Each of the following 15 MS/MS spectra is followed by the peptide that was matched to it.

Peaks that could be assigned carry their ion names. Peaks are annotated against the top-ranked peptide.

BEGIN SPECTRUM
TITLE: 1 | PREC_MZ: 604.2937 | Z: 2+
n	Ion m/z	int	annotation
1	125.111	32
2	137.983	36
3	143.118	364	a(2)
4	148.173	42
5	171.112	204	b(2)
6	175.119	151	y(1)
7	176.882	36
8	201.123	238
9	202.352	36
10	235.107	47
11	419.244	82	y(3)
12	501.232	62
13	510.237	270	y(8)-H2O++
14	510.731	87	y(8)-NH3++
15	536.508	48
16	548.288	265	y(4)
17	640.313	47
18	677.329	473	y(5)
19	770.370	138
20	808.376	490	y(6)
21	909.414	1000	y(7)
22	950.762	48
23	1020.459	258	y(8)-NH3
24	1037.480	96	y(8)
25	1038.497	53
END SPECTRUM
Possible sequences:
1. GLQTMEEMLR (prob. 99%)
Formula: C49H86N14O17S2; Theoretical neutral mass: 1206.5737 Da; Bond coverage: 7 of 9

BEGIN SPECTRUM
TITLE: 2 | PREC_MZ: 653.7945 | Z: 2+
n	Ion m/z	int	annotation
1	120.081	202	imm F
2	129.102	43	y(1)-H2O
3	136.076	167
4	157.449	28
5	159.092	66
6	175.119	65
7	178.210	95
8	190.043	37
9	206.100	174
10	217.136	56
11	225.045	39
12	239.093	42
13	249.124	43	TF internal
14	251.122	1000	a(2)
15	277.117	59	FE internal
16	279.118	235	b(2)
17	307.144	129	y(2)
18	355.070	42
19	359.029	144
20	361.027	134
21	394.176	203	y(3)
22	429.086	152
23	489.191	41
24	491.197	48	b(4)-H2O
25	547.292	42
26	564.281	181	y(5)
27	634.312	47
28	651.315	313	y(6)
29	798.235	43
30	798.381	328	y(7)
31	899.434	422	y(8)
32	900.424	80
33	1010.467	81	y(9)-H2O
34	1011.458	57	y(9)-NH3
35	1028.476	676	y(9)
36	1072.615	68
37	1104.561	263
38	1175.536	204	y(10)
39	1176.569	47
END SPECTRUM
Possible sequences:
1. MFETFSGLSC[Carbamidomethyl]K (prob. 99%)
Formula: C57H87N13O18S2; Theoretical neutral mass: 1305.5733 Da; Bond coverage: 8 of 10; Source protein: MMS19 nucleotide excision repair protein (LOC113505769, A0A7E5WW46)

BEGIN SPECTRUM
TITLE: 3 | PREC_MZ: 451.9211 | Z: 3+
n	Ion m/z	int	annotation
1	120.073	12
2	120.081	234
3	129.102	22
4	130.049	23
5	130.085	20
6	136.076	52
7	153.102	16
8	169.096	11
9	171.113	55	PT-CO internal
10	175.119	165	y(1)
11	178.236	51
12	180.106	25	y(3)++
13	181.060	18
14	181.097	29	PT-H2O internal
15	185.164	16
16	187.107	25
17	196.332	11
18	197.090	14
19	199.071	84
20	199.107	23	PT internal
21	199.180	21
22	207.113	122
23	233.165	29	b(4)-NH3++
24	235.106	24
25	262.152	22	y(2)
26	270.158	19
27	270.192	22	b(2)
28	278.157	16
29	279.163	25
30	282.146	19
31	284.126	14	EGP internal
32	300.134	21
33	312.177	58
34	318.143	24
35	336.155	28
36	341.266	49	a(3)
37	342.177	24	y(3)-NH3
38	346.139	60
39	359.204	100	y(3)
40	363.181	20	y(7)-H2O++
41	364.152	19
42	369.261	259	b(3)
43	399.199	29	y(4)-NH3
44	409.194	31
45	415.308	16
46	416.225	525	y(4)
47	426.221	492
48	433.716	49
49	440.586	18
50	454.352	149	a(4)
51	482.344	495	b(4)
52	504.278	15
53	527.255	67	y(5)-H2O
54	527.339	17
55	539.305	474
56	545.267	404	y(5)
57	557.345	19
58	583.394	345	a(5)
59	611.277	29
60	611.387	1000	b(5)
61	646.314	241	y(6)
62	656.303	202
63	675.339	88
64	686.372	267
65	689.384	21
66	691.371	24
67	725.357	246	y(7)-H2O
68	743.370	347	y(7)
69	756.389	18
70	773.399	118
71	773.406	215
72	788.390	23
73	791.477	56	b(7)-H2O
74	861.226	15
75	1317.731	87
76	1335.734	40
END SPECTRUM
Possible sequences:
1. RIVLEPTEGPSR (prob. 99%)
Formula: C58H100N18O19; Theoretical neutral mass: 1352.7412 Da; Bond coverage: 10 of 11

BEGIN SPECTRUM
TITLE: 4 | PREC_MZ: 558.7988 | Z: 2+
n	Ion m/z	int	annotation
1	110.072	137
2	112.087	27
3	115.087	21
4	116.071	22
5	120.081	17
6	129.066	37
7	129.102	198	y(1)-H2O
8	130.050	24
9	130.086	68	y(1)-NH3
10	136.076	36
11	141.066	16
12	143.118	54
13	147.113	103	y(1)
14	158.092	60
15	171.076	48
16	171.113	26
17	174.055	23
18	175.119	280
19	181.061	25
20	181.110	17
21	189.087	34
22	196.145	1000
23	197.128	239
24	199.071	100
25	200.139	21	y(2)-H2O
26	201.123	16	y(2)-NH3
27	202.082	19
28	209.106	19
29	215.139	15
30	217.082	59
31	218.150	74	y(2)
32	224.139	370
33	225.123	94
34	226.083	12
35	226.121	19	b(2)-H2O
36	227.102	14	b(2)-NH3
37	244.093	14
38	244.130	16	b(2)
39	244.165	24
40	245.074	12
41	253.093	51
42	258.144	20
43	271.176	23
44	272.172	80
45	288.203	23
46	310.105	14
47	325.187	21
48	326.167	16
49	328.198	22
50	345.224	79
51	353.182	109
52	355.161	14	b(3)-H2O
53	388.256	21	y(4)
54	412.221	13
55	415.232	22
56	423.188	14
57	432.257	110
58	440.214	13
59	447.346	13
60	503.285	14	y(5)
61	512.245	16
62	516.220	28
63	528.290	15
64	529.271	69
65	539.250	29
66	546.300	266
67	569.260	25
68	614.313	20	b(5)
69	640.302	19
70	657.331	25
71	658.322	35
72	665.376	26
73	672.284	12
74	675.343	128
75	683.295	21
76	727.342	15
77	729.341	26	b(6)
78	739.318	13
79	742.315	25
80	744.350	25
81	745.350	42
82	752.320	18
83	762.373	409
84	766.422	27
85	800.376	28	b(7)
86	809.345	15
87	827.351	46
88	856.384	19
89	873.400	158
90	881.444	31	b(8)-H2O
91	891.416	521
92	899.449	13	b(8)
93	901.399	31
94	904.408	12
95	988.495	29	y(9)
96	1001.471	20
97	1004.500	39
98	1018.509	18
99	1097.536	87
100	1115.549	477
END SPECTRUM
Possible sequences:
1. KDELQDAVAK (prob. 90%)
Formula: C47H81N13O18; Theoretical neutral mass: 1115.5823 Da; Bond coverage: 7 of 9

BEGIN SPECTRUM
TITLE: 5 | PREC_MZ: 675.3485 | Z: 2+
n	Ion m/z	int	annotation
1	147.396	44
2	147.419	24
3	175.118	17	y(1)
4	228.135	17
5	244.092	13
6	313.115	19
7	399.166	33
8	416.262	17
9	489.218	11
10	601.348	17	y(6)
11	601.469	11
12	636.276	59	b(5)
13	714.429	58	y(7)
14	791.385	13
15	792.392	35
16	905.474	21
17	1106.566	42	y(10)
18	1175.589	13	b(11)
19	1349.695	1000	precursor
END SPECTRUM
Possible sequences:
1. SRNYDLGNGVVR (prob. 90%)
Formula: C56H92N20O19; Theoretical neutral mass: 1348.6848 Da; Bond coverage: 4 of 11

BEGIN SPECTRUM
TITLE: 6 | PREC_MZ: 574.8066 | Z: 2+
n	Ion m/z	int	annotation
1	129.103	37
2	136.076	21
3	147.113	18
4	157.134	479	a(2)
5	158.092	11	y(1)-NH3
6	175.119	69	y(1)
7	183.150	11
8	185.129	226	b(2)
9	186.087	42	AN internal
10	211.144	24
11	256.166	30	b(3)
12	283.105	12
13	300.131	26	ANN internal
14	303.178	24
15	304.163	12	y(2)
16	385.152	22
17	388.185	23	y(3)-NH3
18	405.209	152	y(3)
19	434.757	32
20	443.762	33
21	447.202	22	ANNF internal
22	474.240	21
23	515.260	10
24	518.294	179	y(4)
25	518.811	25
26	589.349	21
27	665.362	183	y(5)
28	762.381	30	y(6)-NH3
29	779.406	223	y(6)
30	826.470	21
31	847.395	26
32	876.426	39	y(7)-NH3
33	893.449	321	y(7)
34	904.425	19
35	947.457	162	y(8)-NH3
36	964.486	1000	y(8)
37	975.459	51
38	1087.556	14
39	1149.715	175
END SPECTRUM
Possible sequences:
1. AIANNFITER (prob. 99%)
Formula: C50H81N15O16; Theoretical neutral mass: 1147.5986 Da; Bond coverage: 8 of 9

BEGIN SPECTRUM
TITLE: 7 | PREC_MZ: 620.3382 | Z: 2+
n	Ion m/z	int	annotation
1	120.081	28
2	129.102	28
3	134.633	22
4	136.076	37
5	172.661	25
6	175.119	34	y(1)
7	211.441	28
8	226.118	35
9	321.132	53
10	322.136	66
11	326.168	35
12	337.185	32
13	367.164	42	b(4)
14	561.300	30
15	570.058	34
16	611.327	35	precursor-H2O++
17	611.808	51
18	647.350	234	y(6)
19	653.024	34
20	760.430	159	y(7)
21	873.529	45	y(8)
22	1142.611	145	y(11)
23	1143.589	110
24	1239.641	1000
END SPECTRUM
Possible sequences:
1. PGPDLLSSQGLR (prob. 90%)
Formula: C53H90N16O18; Theoretical neutral mass: 1238.6619 Da; Bond coverage: 5 of 11; Source protein: Putative exosome complex component RRP41 (LOC113506358, A0A7E5WW03)

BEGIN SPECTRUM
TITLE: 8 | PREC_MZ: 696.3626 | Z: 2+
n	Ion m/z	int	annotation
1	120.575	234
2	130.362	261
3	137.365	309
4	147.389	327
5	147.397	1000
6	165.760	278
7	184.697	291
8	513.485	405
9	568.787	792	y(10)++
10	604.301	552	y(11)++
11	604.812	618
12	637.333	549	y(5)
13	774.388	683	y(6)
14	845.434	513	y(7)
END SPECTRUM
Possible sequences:
1. ALAGPHAHYDIAR (prob. 90%)
Formula: C62H94N20O17; Theoretical neutral mass: 1390.7106 Da; Bond coverage: 5 of 12; Source protein: DNA ligase (LOC113494405, A0A7E5VJR0)

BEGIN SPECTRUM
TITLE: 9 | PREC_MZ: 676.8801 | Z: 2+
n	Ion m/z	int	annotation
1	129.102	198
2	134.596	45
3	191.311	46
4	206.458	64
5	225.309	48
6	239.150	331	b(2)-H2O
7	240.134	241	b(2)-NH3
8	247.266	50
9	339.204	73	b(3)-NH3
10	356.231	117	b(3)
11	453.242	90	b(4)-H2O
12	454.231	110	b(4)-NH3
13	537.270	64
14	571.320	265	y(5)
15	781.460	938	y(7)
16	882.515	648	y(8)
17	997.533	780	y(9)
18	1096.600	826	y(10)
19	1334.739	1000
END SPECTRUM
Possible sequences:
1. QKVDTPLPTPTR (prob. 90%)
Formula: C59H101N17O19; Theoretical neutral mass: 1351.7460 Da; Bond coverage: 5 of 11; Source protein: Neurofilament heavy polypeptide-like isoform X1 (LOC113505738, A0A7E5WU28)

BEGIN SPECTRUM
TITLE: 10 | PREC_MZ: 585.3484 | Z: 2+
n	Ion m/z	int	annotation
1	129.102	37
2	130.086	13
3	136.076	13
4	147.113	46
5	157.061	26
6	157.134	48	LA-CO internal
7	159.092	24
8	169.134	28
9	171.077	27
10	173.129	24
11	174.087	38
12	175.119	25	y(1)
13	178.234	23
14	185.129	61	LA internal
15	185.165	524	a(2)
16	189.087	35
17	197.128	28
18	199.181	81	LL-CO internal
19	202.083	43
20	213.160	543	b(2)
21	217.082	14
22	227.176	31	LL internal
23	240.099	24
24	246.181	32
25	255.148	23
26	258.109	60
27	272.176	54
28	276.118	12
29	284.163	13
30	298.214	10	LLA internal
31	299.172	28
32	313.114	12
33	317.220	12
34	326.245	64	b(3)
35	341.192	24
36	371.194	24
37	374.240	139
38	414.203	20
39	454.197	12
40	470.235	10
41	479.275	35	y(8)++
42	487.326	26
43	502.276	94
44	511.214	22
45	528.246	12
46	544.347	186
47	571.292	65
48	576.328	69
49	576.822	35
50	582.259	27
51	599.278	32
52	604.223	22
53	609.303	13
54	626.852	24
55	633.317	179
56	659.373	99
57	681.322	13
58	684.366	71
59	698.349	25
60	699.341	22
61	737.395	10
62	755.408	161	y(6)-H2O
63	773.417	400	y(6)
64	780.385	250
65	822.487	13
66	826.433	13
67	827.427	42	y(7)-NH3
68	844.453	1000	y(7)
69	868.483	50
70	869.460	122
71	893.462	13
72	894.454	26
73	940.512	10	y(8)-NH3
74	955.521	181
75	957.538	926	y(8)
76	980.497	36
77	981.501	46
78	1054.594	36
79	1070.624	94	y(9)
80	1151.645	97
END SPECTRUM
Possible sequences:
1. VLLADEIIQR (prob. 99%)
Formula: C52H92N14O16; Theoretical neutral mass: 1168.6816 Da; Bond coverage: 5 of 9

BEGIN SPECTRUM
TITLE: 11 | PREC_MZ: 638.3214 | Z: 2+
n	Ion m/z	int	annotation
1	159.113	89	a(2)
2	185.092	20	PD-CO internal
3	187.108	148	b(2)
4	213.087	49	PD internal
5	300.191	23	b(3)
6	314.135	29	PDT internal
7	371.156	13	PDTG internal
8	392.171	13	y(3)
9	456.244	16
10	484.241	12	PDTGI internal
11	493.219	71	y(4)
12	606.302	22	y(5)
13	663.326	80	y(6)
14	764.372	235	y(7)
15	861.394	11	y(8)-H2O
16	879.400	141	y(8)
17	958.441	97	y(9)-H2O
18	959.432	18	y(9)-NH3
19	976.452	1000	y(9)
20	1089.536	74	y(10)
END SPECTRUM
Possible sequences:
1. SVIPDTGITC[Carbamidomethyl]GR (prob. 99%)
Formula: C52H90N16O19S; Theoretical neutral mass: 1274.6289 Da; Bond coverage: 8 of 11; Source protein: Fatty acid-binding protein-like (LOC113491740, A0A7E5V8S4)

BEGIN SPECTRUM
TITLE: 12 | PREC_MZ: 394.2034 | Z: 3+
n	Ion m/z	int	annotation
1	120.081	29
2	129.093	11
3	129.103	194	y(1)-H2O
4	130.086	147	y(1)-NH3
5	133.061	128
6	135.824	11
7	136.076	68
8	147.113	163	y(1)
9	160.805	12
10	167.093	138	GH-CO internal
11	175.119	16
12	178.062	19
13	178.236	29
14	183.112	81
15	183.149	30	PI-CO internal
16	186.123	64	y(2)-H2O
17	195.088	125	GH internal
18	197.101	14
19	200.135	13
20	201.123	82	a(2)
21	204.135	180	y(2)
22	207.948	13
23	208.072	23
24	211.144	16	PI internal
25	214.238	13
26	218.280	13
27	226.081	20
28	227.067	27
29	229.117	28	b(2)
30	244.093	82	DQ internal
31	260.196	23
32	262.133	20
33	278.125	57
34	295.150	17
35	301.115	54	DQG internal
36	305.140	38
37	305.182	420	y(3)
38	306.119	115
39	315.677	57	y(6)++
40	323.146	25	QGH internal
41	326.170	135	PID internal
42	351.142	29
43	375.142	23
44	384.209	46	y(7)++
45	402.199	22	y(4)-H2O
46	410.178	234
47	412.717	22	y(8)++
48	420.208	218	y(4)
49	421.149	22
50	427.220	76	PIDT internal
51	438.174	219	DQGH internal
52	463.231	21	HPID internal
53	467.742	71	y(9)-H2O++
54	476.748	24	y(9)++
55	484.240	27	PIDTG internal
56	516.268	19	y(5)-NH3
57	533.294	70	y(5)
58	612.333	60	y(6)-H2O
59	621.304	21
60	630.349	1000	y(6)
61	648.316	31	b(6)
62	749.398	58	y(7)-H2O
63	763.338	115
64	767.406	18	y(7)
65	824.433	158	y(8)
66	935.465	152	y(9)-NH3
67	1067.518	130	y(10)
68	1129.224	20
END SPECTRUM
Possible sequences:
1. IDQGHPIDTGK (prob. 99%)
Formula: C50H81N15O18; Theoretical neutral mass: 1179.5884 Da; Bond coverage: 10 of 10

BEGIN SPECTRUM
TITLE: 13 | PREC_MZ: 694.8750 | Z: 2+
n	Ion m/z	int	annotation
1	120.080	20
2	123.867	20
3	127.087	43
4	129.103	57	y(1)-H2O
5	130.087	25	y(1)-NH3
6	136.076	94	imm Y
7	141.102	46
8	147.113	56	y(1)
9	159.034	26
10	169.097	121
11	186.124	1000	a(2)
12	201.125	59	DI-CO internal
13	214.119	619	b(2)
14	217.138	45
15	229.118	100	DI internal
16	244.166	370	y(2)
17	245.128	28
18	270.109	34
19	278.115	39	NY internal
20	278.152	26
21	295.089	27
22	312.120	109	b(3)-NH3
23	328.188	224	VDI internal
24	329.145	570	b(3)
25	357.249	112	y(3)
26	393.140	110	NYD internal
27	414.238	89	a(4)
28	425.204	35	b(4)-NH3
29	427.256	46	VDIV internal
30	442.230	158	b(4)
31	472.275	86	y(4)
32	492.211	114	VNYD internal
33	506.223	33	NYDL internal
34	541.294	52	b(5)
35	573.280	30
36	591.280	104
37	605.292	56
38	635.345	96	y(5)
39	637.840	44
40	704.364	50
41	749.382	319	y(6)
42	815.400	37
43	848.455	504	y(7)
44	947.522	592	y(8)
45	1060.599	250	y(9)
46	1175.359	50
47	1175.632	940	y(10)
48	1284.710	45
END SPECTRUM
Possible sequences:
1. NVDIVVNYDLPK (prob. 99%)
Formula: C63H101N15O20; Theoretical neutral mass: 1387.7347 Da; Bond coverage: 10 of 11

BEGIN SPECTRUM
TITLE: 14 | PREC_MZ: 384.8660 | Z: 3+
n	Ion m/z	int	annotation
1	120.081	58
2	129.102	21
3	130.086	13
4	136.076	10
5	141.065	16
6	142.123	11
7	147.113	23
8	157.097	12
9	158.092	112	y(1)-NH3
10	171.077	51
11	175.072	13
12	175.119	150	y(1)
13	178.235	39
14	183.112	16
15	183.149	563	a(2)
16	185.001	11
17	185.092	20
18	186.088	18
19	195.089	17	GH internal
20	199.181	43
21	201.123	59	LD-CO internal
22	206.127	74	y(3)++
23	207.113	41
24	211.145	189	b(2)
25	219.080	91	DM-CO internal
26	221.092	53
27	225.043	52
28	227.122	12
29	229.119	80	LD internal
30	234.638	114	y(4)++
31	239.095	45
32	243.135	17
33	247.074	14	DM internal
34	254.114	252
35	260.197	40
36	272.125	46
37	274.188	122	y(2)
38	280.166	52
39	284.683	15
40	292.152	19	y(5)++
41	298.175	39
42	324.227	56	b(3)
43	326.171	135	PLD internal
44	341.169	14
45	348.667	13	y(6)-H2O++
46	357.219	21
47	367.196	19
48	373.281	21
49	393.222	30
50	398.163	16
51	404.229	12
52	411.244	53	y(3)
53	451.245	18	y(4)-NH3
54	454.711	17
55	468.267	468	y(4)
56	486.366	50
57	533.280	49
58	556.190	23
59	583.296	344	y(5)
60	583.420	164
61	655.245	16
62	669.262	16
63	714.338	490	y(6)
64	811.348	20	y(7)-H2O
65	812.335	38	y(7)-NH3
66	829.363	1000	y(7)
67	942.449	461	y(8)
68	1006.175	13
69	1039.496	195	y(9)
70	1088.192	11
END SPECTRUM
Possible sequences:
1. IPLDMDGHVR (prob. 99%)
Formula: C49H81N15O15S; Theoretical neutral mass: 1151.5757 Da; Bond coverage: 9 of 9; Source protein: BLOC-1-related complex subunit 6 (LOC113497822, A0A7E5VYI2)

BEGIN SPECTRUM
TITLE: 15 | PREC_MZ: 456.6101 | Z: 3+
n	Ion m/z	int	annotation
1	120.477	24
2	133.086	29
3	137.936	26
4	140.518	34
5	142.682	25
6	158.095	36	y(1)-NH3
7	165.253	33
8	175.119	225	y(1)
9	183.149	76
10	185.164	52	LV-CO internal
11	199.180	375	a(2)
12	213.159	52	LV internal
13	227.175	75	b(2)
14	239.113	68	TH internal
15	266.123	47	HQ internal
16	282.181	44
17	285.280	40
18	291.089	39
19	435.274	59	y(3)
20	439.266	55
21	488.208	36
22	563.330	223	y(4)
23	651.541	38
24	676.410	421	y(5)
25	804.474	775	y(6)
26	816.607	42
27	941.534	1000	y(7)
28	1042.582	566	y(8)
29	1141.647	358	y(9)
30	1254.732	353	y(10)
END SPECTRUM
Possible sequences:
1. ILVTHQLQFLR (prob. 99%)
Formula: C64H106N18O15; Theoretical neutral mass: 1366.8085 Da; Bond coverage: 9 of 10

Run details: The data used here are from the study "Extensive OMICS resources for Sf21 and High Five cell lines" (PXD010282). The study covers Spodoptera frugiperda and Trichoplusia ni. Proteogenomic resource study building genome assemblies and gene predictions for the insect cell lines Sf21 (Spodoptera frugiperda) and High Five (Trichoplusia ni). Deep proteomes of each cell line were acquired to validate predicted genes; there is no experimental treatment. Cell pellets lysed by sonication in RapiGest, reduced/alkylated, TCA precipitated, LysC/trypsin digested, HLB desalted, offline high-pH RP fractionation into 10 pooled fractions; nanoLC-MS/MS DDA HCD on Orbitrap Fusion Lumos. For digestion, trypsin was used. Peaks come from MaxQuant's processed lists, in which most multiply charged fragments are given as 1+.